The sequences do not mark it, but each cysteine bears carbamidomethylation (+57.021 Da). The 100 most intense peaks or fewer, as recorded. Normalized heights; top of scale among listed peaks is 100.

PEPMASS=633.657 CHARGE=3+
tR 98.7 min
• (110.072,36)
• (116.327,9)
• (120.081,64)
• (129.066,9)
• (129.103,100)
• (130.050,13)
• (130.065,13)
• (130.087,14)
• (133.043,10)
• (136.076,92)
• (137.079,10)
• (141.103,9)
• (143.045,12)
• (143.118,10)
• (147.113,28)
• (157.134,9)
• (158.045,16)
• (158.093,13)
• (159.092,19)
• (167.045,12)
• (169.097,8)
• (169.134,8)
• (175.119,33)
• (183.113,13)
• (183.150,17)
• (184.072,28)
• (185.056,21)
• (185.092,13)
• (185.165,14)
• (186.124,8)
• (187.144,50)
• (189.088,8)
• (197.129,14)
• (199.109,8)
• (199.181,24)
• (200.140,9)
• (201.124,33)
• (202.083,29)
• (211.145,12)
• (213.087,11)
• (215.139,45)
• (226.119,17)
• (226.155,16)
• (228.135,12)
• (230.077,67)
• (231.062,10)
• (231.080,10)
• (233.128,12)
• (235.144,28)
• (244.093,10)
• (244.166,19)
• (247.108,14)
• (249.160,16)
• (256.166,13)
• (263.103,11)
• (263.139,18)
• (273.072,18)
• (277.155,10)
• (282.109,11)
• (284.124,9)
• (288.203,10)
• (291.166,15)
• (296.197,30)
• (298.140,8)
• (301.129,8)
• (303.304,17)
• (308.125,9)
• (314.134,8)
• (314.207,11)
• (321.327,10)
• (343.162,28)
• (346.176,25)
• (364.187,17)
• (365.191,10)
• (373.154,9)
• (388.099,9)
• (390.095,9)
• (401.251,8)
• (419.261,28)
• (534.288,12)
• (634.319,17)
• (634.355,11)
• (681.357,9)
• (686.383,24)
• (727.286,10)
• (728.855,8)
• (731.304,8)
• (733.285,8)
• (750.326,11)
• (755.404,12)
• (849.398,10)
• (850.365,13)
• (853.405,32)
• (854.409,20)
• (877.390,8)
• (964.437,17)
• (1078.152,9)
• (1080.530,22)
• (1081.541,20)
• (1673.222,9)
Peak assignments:
147.11,y1 +K
291.17,y3 +GS
419.26,y4 +K
534.29,y5 +D
681.36,y6 +F
853.41,y8 +GD
1080.53,y10 +VQ
230.08,b2 +ND
343.16,b3 +I
129.10,y1-H2O
130.09,y1-NH3
401.25,y4-H2O
964.44,y9-NH3
202.08,a2
296.20,int(VTL-H2O)
314.21,int(VTL)
346.18,int(YVT-H2O)
364.19,int(YVT)
120.08,F immonium
136.08,Y immonium
137.08,Y immonium+i
231.08,b2+i
854.41,y8+i
1081.54,y10+i
Sequence: NDIYVTLVQGDFDKGSK 99%
Modified residues: none
Chemical formula: C84H131N21O29
Monoisotopic mass: 1897.9422 Da
Backbone bonds with an ion: 9 of 16
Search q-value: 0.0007
Protein: Dedicator of cytokinesis protein 1 (Dock1, Q8BUR4)
Protein's organism: Mus musculus
Order not shown by the fragments: N1-D2, Y4-L7, V8-Q9, G10-D11, G15-S16

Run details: The sample was prepared from Mus musculus. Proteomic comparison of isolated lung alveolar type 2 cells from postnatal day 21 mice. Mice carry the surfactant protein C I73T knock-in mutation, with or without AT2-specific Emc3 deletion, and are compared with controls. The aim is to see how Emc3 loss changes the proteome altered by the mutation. Digestion protease: trypsin. MS/MS on Q Exactive HF, fragmentation by HCD.